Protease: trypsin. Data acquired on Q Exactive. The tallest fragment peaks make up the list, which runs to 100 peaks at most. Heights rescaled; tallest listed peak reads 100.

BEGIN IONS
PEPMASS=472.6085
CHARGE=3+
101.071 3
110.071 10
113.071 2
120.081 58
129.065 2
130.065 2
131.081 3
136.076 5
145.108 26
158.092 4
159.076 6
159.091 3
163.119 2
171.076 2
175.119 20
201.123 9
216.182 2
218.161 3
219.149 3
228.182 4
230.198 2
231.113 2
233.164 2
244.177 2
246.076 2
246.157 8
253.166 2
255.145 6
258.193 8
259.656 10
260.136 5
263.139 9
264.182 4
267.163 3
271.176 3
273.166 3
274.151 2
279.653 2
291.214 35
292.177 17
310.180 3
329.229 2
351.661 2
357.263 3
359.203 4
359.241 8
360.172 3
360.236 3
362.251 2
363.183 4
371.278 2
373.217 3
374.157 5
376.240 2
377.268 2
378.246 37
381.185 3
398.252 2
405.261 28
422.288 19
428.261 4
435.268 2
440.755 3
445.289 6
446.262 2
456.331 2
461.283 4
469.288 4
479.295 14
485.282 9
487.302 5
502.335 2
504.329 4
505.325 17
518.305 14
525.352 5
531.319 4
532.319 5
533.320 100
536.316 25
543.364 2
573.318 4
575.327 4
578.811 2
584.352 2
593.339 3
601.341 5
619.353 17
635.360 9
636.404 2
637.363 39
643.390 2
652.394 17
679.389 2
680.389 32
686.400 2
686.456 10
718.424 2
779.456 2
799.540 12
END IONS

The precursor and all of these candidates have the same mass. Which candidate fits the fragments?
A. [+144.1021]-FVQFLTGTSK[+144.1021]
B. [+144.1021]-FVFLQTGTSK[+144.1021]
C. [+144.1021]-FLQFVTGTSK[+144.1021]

C fits best.

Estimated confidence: near certain, 99%
Assignments: Q immonium = 101.071 | F immonium = 120.081 | internal TG-CO = 131.081 | cleaved tag = 145.108 | internal TG = 159.076 | internal VT = 201.123 | y4-H2O 2+ = 259.656 | a1 = 264.182 | y1 = 291.214 | b1 = 292.177 | y5-H2O 2+ = 310.180 | y2-H2O = 360.236 | a2 = 377.268 | y2 = 378.246 | b2 = 405.261 | y3-H2O = 461.283 | y3 = 479.295 | a3 = 505.325 | y4-H2O = 518.305 | b3 = 533.320 | y4 = 536.316 | y5-H2O = 619.353 | y5 = 637.363 | a4 = 652.394 | b4 = 680.389 | y6-H2O = 718.424 | b5 = 779.456